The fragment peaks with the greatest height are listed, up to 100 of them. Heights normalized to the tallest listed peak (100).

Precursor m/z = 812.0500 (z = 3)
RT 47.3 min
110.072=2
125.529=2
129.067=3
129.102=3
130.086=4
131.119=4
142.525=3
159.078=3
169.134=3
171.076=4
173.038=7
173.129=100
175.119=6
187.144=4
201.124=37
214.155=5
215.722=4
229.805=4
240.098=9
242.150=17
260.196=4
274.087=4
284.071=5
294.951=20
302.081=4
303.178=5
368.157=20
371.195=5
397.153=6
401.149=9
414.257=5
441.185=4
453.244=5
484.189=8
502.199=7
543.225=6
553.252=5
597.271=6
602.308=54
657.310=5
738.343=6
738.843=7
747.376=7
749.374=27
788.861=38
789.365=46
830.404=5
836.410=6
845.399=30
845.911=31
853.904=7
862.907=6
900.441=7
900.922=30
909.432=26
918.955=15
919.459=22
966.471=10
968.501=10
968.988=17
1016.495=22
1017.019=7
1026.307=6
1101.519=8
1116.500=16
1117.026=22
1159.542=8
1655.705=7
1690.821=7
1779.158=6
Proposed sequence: [Acetyl]-SIC[Carbamidomethyl]TLQITDTTGSHQFPAMQR (prob. 90%)
Mods: acetylation on the N-terminus and carbamidomethylation on C3
Formula: C102H164N30O35S2
Monoisotopic mass: 2433.1417 Da
Protein's organism: Homo sapiens
Precursor neutral mass: 2433.128 Da
Order not fixed by the main ion series: S1-C3, T4-L5, D9-G12, S13-Q15, P17-M19
Fragment annotation: 602.308 -> y5, 789.365 -> y14²⁺ isotope, 788.861 -> y14²⁺, 845.399 -> y15²⁺, 900.922 -> y16-NH3²⁺, 749.374 -> y6, 909.432 -> y16²⁺, 1016.495 -> y18²⁺, 1101.519 -> y9, 900.441 -> y16-H2O²⁺, 738.843 -> y13²⁺ isotope, 836.410 -> y15-H2O²⁺, 738.343 -> y13²⁺, 175.119 -> y1, 303.178 -> y2, 110.072 -> immonium H

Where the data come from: The sample under study is from Homo sapiens. Proteolysis: trypsin. The spectra were recorded with HCD fragmentation.